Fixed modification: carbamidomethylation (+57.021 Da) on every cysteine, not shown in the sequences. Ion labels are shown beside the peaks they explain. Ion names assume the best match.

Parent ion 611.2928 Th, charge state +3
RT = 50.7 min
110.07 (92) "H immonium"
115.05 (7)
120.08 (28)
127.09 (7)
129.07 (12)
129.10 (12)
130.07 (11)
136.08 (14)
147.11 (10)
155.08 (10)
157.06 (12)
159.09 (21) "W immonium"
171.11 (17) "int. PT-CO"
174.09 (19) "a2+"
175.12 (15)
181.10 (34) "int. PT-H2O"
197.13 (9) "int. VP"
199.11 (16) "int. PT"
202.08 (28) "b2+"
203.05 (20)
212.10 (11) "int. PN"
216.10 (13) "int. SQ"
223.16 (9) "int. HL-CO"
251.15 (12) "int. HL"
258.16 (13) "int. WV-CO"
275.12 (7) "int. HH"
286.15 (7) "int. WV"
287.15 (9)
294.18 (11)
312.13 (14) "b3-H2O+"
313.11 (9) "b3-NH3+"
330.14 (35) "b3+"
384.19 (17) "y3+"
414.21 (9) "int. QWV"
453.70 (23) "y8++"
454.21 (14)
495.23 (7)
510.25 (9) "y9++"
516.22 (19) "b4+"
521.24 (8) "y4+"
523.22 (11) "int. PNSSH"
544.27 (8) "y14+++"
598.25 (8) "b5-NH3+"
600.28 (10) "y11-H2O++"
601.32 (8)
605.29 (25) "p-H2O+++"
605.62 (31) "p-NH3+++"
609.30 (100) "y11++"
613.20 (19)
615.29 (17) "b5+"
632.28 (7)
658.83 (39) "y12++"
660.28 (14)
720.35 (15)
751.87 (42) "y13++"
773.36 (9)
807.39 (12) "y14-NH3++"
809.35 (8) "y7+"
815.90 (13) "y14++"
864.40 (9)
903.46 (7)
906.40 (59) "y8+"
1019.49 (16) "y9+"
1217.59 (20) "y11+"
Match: NSQWVPTLPNSSHHLD (prob. 99%)
Mass error: -4.5 ppm | Share of listed intensity explained: 75% | Bond coverage: 9 of 15 | Organism: Homo sapiens | Order taken from the database: N1-S2, P6-T7, N10-S12, H14-D16

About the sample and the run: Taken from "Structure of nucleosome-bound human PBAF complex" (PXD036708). Sample from Homo sapiens. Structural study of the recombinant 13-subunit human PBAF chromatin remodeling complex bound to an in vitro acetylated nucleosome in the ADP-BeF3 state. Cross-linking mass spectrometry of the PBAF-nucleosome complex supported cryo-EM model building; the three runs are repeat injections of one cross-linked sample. Conditions of this sample: strain: Expi293F; material: purified recombinant PBAF complex bound to acetylated nucleosome; treatment: DSS cross-linking with ADP-BeF3. The proteins had been digested by trypsin. The mass spectrometer used was Q Exactive, with HCD as the fragmentation method.